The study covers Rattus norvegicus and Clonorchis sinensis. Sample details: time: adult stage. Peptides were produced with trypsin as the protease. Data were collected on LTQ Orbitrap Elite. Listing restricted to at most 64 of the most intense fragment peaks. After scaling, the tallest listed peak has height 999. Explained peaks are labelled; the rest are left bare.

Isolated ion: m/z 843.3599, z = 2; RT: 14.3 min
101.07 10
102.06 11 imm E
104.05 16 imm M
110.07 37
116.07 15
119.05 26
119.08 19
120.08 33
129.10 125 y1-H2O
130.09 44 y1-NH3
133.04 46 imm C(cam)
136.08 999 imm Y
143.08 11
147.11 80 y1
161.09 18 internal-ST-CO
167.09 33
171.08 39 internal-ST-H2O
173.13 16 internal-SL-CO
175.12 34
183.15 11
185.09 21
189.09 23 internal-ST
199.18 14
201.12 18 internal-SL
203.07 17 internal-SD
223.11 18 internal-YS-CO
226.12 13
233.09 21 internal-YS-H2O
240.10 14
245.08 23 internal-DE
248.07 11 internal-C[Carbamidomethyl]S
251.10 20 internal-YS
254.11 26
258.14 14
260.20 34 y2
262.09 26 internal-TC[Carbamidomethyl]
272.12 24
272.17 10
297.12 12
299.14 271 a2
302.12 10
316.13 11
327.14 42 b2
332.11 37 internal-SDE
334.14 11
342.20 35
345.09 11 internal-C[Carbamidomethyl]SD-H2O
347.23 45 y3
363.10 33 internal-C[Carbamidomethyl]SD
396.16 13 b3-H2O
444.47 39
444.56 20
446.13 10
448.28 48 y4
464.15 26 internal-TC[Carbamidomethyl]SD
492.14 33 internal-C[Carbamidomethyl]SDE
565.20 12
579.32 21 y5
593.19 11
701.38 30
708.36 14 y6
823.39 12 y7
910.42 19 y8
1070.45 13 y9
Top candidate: YYSTTC[Carbamidomethyl]SDEMTSLK, almost certain
Mass error: +5.5 ppm
Explained intensity: 80%
Bond coverage: 10 of 13
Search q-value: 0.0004
Protein match: Heat shock protein HSP 90-alpha (CSKR_109678, A0A8T1MHM7)
Position in protein: 450-463
Species: Clonorchis sinensis
Measured neutral mass: 1684.705 Da
Stretches of unproven order: S3-T5